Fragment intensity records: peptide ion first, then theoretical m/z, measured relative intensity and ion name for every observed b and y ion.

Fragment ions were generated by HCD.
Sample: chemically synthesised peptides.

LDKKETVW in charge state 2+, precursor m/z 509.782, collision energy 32
205.097, 100 (y1+)
814.467, 39 (b7+)
453.240, 19 (y7++)
790.446, 16 (y6+)
229.118, 15 (b2+)
715.398, 14 (b6+)
905.473, 14 (y7+)
395.727, 13 (y6++)
614.351, 11 (b5+)
662.351, 11 (y5+)
304.166, 9 (y2+)
407.737, 9 (b7++)

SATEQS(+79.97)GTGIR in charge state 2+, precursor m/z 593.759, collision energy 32
159.076, 100 (b2+)
175.119, 95 (y1+)
503.294, 94 (y5+)
670.292, 70 (y6+)
345.224, 62 (y3+)
260.124, 54 (b3+)
1028.441, 44 (y9+)
399.679, 39 (y7++)
446.272, 29 (y4+)
798.351, 29 (y7+)
927.393, 26 (y8+)
514.724, 23 (y9++)
389.167, 16 (b4+)
288.203, 14 (y2+)
464.200, 12 (y8++)

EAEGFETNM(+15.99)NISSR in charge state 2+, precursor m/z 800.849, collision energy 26
349.183, 100 (y3+)
938.436, 99 (y8+)
1067.479, 98 (y9+)
837.388, 51 (y7+)
1271.568, 38 (y11+)
700.809, 26 (y12++)
576.310, 24 (y5+)
262.151, 21 (y2+)
723.345, 19 (y6+)
1214.547, 18 (y10+)
201.087, 16 (b2+)
534.219, 16 (b5+)
462.267, 13 (y4+)
330.130, 12 (b3+)
607.777, 10 (y10++)
663.262, 10 (b6+)
636.288, 9 (y11++)
175.119, 8 (y1+)
387.151, 7 (b4+)
736.328, 7 (y13++)
1252.515, 7 (b11+)
1400.611, 6 (y12+)
469.722, 5 (y8++)
764.310, 4 (b7+)
1025.388, 4 (b9+)
1139.431, 3 (b10+)

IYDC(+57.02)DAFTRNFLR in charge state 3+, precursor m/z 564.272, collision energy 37
707.830, 100 (y11++)
789.362, 97 (y12++)
650.317, 96 (y10++)
512.788, 83 (y8++)
175.119, 43 (y1+)
570.301, 14 (y9++)
549.314, 8 (y4+)
277.155, 5 (b2+)
477.269, 5 (y7++)
288.203, 2 (y2+)
403.735, 1 (y6++)
435.271, 1 (y3+)

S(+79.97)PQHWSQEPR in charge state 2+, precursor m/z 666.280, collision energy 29
939.443, 100 (y7+)
470.225, 63 (y7++)
272.172, 43 (y2+)
802.384, 43 (y6+)
582.781, 39 (y9++)
616.305, 31 (y5+)
393.117, 6 (b3+)
529.273, 6 (y4+)
530.176, 6 (b4+)
534.255, 6 (y8++)
1060.388, 5 (b8+)
175.119, 4 (y1+)
401.214, 3 (y3+)
1067.502, 3 (y8+)
716.255, 2 (b5+)

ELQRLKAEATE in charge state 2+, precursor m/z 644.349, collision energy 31
249.108, 100 (y2+)
768.473, 78 (b6+)
570.822, 70 (b10++)
968.552, 68 (b8+)
579.828, 58 (y10++)
839.510, 48 (b7+)
640.378, 47 (b5+)
1039.589, 42 (b9+)
484.780, 35 (b8++)
148.060, 34 (y1+)
520.298, 34 (b9++)
527.294, 30 (b4+)
523.285, 26 (y9++)
420.259, 22 (b7++)
648.320, 19 (y6+)
243.134, 16 (b2+)

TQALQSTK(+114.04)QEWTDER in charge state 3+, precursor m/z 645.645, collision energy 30
230.114, 100 (b2+)
304.162, 65 (y2+)
706.315, 63 (y5+)
835.358, 57 (y6+)
963.417, 52 (y7+)
301.151, 49 (b3+)
520.236, 40 (y4+)
853.411, 26 (y13++)
697.321, 18 (y10++)
1393.634, 18 (y10+)
419.188, 16 (y3+)
761.350, 15 (y11++)
817.892, 14 (y12++)
603.281, 13 (y8++)
1205.555, 13 (y8+)
175.119, 11 (y1+)
414.235, 10 (b4+)
653.805, 7 (y9++)
1306.602, 7 (y9+)
482.212, 3 (y7++)
816.387, 3 (b13++)

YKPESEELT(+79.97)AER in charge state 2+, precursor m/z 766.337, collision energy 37
175.119, 100 (y1+)
292.166, 94 (b2+)
375.199, 91 (y3+)
1014.414, 38 (y8+)
1240.509, 37 (y10+)
304.162, 26 (y2+)
620.758, 21 (y10++)

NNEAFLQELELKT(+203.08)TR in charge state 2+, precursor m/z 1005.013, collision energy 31
429.173, 100 (b4+)
358.136, 96 (b3+)
1320.701, 82 (y9+)
229.093, 79 (b2+)
1433.785, 66 (y10+)
1192.642, 58 (y8+)
576.241, 51 (b5+)
1063.599, 46 (y7+)
1580.853, 43 (y11+)
950.515, 32 (y6+)
580.294, 27 (y3+)
708.389, 25 (y4+)
821.473, 25 (y5+)
276.167, 14 (y2+)
1651.890, 14 (y12+)
689.325, 13 (b6+)
175.119, 12 (y1+)
946.427, 11 (b8+)
1188.553, 11 (b10+)
817.384, 5 (b7+)
826.449, 5 (y12++)
890.970, 5 (y13++)
1059.510, 5 (b9+)
790.930, 4 (y11++)
717.396, 3 (y10++)

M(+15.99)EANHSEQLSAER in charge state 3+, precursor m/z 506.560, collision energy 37
462.231, 100 (y4+)
575.315, 48 (y5+)
175.119, 35 (y1+)
703.373, 25 (y6+)
919.448, 25 (y8+)
375.199, 23 (y3+)
832.416, 16 (y7+)
528.757, 11 (y9++)
304.162, 9 (y2+)
277.085, 5 (b2+)
462.165, 5 (b4+)
348.122, 3 (b3+)
585.779, 3 (y10++)
621.297, 3 (y11++)
231.619, 2 (y4++)
300.116, 2 (b5++)
343.632, 2 (b6++)
408.153, 2 (b7++)
599.224, 2 (b5+)
815.299, 2 (b7+)
943.357, 2 (b8+)
1056.507, 2 (y9+)
685.818, 1 (y12++)